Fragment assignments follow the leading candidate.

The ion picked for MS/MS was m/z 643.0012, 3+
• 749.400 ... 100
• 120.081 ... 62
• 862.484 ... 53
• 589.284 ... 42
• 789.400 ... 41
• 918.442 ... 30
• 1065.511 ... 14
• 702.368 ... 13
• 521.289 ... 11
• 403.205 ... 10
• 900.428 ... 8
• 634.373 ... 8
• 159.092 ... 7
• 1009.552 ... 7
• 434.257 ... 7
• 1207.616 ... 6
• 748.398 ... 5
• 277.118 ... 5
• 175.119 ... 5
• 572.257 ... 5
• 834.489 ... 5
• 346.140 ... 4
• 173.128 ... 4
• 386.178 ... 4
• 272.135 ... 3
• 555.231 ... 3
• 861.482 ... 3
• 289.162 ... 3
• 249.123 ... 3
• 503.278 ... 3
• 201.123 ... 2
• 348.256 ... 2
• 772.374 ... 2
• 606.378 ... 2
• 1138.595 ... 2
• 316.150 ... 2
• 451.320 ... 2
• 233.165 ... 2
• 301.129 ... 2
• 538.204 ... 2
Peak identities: Imm-F = 120.081, Imm-W = 159.092, int(SL-28) = 173.128, y1 = 175.119, int(SL) = 201.123, int(FE-28) = 249.123, y2-17 = 272.135, int(FE) = 277.118, y2 = 289.162, int(WN) = 301.129, int(SLD) = 316.150, y3-17 = 386.178, y3 = 403.205, b1 = 434.257, b2-18 = 503.278, b2 = 521.289, y4-17 = 572.257, y4 = 589.284, a3 = 606.378, b3 = 634.373, y5 = 702.368, b4 = 749.400, y6-17 = 772.374, y6 = 789.400, a5 = 834.489, b5 = 862.484, y7-18 = 900.428, y7 = 918.442, b6 = 1009.552, y8 = 1065.511, b7 = 1138.595, b8-18 = 1207.616
Top candidate: (tmtpro)-ESLDLFESIWNNR
Certainty: 0.99
Alternative assignments: n/a
Modifications: a TMTpro tag on the N-terminus; Chemical formula: C80[13C]7H132N20[15N]2O27; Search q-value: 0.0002; Neutral mass: 1925.982 Da

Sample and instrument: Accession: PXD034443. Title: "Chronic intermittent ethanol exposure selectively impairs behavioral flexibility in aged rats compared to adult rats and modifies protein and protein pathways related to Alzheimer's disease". The sample is from Rattus norvegicus. The proteins underwent trypsin digestion. For these measurements the instrument was Q Exactive HF.